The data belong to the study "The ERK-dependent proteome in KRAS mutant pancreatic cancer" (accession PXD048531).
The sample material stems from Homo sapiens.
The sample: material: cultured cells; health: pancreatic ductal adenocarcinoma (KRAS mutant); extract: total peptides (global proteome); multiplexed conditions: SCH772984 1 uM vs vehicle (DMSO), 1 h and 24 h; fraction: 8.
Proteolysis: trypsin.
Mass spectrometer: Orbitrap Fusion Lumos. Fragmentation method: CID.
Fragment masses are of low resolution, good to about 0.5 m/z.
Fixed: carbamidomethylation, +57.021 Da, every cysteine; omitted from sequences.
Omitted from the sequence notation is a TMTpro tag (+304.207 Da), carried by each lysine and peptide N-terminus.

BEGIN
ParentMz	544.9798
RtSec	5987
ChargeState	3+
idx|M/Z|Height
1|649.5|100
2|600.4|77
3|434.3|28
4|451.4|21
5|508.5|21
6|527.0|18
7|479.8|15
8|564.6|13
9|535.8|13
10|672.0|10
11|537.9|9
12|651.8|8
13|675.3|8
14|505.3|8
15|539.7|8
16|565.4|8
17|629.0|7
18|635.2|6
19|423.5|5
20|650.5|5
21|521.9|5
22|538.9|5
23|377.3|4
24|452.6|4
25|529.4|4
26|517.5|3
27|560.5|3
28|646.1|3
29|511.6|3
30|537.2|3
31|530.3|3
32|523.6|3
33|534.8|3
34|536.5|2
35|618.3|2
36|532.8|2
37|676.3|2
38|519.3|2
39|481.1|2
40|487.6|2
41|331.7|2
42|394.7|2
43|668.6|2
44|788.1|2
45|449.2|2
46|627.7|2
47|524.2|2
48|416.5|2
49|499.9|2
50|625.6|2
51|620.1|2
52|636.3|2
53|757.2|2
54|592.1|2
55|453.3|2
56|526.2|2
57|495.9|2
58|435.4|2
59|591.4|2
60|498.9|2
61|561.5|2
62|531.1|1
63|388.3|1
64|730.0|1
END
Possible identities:
1. ELNALIGLAGDSR 99%
Modifications: only the fixed ones
Formula: C64[13C]7H122N18[15N]2O23
Monoisotopic mass: 1631.9167 Da
Error: +0.5 ppm
Explained intensity: 38%
From protein: EF-hand calcium-binding domain-containing protein 14 (EFCAB14, O75071)
Location: 6-18
Taxon: Homo sapiens
Observed mass: 1631.918 Da
Ion assignments: 377.3 y3, 394.7 y8++, 434.3 y4 or b1, 451.4 y9++, 479.8 b6++, 505.3 y5, 508.5 b7++, 600.4 y12++ or b9++, 618.3 y6, 675.3 y7, 676.3 y7 iso1